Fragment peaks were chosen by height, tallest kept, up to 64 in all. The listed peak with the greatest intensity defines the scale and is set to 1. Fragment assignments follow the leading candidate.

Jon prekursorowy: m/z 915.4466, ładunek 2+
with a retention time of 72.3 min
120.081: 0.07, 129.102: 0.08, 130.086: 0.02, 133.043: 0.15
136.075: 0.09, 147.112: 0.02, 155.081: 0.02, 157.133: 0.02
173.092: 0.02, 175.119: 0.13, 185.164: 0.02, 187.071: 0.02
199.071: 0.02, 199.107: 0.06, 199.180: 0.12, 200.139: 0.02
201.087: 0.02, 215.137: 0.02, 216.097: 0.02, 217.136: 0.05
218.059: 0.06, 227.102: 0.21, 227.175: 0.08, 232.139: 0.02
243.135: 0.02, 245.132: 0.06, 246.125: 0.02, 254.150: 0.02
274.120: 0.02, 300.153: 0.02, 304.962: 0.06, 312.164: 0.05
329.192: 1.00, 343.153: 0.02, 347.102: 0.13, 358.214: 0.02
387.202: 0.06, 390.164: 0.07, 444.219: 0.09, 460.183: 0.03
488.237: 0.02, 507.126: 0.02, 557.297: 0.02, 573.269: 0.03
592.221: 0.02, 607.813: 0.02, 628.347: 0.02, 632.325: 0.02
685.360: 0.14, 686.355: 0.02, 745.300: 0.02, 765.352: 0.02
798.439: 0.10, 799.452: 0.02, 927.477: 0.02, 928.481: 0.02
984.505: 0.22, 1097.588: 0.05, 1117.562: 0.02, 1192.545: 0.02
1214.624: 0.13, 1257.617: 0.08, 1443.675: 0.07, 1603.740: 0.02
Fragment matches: 175.119 y1 +R; 232.139 y2 +G; 329.192 y3 +P; 557.297 y5 +ID; 628.347 y6 +A; 685.360 y7 +G; 798.439 y8 +L; 927.477 y9 +E; 984.505 y10 +G; 1097.588 y11 +L; 1257.617 y12 +C(+57.02); 1443.675 y14 +GE; 1603.740 y15 +C(+57.02); 227.175 b2 +LL; 387.202 b3 +C(+57.02); 444.219 b4 +G; 573.269 b5 +E; 312.164 y3-17; 199.180 a2; 155.081 int. PG; 187.071 int. GE; 218.059 int. C(+57.02)G; 246.125 int. LC(+57.02)-28; 274.120 int. LC(+57.02); 300.153 int. LGE; 347.102 int. C(+57.02)GE; 460.183 int. LC(+57.02)GE; 507.126 int. C(+57.02)GEC(+57.02); 133.043 immonium C(cam); 928.481 y9 isotope
Leading candidate: LLC(+57.02)GEC(+57.02)LGELGAIDPGR
How sure: 0.99
Calculated mass: 1828.8812 Da; Precursor error: -1.4 ppm; Cleavages seen: 14 of 16; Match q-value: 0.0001; Protein match: Serine/threonine-protein kinase ATR (Atr, Q9JKK8); Residues: 1352-1368; Measured neutral mass: 1828.879 Da; Stretches of unproven order: I13-D14

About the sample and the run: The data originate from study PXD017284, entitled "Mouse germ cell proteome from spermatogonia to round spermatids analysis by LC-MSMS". In terms of species, the sample is from Mus musculus. Sample conditions: material: male germ cells; fraction: fraction 2. Proteolysis was carried out with trypsin. The peptide ions were fragmented by HCD; the mass spectrometer was Q Exactive HF.